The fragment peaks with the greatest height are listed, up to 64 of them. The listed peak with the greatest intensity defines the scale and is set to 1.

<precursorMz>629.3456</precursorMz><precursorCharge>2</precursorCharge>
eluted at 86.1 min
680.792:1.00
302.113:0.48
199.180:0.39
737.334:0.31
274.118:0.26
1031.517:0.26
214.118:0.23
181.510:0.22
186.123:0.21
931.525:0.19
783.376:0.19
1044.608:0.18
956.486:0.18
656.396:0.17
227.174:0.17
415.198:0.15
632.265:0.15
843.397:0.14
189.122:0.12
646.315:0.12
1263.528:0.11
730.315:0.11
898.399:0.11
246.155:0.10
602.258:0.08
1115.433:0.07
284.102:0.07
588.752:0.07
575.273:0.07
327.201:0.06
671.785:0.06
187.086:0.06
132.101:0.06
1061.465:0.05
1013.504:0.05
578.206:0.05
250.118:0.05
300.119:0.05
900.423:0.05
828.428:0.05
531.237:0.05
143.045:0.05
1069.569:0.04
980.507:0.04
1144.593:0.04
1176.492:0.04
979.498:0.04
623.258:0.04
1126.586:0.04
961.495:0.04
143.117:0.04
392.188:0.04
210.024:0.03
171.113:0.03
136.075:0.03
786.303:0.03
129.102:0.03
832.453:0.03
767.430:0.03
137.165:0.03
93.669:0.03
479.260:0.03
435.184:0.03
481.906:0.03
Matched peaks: 132.101 y1 +L, 189.122 y2 +G, 1031.517 y9, 1144.593 y10 +L, 227.174 b2 +LL, 828.428 b7, 956.486 b8 +Q, 1069.569 b9 +L, 1126.586 b10 +G, 171.113 y2-H2O, 1013.504 y9-H2O, 199.180 a2, 136.075 Imm-Y
Sequence: LLAETHYQLGL
Match probability: 99%
Modified residues: none | Calculated mass: 1256.6765 Da | Precursor mass error: +0.1 ppm | Intensity explained: 20% | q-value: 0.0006 | Protein: Nuclear autoantigenic sperm protein (NASP, P49321) | Organism: Homo sapiens | Neutral mass: 1256.677 Da

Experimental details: In terms of species, the sample is from Homo sapiens. Recorded for this sample: strain: HEK293T; material: cells; genotype: overexpression of FLAG-tagged LARS; extract: anti-FLAG affinity purification, in-gel digest of LARS band. Peptides were produced with trypsin as the protease. The data come from Orbitrap Eclipse.